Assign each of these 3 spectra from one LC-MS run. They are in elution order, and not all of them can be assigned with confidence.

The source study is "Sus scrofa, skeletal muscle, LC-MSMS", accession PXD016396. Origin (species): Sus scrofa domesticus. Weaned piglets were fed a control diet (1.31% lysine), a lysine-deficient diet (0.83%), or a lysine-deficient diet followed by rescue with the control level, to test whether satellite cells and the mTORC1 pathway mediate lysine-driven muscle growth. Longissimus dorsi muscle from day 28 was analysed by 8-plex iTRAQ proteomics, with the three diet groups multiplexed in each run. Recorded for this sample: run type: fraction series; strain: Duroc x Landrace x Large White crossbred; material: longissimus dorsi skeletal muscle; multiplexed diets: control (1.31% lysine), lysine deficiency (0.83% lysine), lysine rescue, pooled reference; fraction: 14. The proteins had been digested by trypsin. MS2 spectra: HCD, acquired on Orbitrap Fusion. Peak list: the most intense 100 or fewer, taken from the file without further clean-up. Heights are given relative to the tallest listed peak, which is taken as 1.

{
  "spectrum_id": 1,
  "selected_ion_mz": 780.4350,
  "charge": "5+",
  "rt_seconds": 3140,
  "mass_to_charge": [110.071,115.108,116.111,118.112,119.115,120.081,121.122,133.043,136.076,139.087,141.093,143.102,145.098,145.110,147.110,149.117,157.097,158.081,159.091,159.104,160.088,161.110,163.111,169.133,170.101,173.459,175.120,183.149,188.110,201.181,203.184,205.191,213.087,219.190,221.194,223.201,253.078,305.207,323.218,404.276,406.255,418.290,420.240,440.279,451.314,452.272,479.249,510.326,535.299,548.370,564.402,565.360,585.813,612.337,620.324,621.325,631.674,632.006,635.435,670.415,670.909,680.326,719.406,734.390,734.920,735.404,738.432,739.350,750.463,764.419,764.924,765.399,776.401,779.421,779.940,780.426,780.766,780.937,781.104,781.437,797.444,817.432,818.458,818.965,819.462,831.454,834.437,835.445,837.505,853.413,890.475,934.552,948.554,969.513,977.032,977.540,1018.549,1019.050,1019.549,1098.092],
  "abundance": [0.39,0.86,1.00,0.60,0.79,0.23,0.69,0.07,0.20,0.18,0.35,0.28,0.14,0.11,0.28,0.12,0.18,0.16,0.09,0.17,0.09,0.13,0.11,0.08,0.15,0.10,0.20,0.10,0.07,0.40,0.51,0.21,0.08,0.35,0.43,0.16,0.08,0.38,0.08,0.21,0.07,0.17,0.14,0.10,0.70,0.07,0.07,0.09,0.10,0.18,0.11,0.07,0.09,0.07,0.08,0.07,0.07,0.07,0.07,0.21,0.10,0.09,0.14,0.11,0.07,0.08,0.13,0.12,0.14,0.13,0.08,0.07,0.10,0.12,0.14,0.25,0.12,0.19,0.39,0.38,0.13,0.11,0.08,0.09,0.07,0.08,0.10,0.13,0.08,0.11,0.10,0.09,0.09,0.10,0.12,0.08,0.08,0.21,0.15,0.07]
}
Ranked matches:
1. (itraq8)-TEAGATLTVK(itraq8)EDQVFPM(ox)NPPK(itraq8)FDK(itraq8) selected as M+2	65%
2. (itraq8)-TEAGATLTVK(itraq8)EDQVFP(ox)MNPPK(itraq8)FDK(itraq8) selected as M+2	15%
These differ only in where the modification sits.
Fragment assignments (first sequence): tag reporter (115.11); tag reporter (116.11); tag reporter (118.11); tag reporter (119.12); tag reporter (121.12); cleaved tag (305.21); b1 (406.26); y1 (451.31); b2 (535.30); y6++ (670.42); b5 (734.39); b6-H2O (817.43); b6 (835.45); b13++ (977.03); b13++ isotope (977.54)

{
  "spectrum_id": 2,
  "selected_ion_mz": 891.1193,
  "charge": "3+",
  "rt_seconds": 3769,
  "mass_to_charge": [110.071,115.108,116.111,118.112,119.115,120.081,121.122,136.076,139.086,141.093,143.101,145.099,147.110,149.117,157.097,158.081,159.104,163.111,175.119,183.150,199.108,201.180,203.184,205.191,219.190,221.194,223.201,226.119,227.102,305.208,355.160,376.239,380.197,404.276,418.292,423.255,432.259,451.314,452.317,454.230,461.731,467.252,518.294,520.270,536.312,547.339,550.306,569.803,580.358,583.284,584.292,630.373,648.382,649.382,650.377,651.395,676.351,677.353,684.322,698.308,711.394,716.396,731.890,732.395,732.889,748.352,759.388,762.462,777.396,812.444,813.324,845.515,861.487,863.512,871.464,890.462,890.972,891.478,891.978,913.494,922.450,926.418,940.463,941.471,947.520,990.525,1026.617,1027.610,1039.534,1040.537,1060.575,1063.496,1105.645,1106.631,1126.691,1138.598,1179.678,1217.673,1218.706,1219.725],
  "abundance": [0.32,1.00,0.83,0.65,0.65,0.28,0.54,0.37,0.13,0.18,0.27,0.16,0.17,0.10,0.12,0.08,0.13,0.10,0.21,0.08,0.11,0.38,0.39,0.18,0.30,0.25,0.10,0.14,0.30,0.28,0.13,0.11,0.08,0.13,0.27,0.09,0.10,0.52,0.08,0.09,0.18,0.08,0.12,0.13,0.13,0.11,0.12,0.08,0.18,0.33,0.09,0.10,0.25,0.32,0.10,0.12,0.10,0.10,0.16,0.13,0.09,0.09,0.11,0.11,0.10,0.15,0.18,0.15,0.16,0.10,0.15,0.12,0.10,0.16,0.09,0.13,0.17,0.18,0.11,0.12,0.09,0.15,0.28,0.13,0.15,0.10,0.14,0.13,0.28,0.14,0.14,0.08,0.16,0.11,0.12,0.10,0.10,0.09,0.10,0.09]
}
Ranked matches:
1. (itraq8)-GDAGATYVVESTGVFTTMEK(itraq8)	99%
Fragment assignments: tag reporter (115.11); tag reporter (116.11); tag reporter (118.11); tag reporter (119.12); tag reporter (121.12); immonium Y (136.08); y1 (451.31); y1 isotope (452.32); y2 (580.36); b5 (676.35); y3 (711.39); b6-H2O (759.39); b6 (777.40); y4 (812.44); y5 (913.49); b7-H2O (922.45); b7 (940.46); b7 isotope (941.47); b8 (1039.53); b8 isotope (1040.54); y6 (1060.58); b9 (1138.60)

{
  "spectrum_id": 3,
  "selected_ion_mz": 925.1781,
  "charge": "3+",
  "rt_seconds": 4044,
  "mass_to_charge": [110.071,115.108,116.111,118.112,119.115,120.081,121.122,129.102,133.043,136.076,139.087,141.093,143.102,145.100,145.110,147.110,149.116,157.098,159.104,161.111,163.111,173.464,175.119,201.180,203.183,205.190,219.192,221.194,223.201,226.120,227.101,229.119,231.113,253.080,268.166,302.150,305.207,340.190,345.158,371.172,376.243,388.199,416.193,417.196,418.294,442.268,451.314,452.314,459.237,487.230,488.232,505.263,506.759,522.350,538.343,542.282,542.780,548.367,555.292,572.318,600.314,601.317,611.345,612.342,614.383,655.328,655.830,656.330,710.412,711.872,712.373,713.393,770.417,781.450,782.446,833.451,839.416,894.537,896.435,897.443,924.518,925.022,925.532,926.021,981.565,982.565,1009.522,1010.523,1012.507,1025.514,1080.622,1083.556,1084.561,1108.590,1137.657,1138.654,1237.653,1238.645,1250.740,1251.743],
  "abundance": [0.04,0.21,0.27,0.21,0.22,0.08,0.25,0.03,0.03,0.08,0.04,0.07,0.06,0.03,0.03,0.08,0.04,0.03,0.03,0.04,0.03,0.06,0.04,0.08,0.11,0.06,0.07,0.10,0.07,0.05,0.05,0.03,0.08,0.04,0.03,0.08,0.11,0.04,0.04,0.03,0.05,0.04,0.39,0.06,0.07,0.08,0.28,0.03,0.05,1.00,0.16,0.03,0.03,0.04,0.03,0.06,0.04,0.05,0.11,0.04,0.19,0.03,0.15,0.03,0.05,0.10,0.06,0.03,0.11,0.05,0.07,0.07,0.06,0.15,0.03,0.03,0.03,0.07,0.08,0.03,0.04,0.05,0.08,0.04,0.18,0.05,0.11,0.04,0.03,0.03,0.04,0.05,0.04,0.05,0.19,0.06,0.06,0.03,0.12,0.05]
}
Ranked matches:
1. (itraq8)-HPYFYAPELLYYAIIYK(itraq8) selected as M+1	85%
Fragment assignments: immonium H (110.07); tag reporter (115.11); tag reporter (116.11); tag reporter (118.11); tag reporter (119.12); tag reporter (121.12); immonium Y (136.08); b1 (442.27); y1 (451.31); y1 isotope (452.31); b5++ (506.76); b6++ (542.28); b6++ isotope (542.78); y2 (614.38); b8++ (655.33); b8++ isotope (655.83); b8++ 2nd isotope (656.33); b9++ (711.87); b9++ isotope (712.37); b5 (1012.51); b6 (1083.56); b6 isotope (1084.56); y15-H2O++ (1108.59)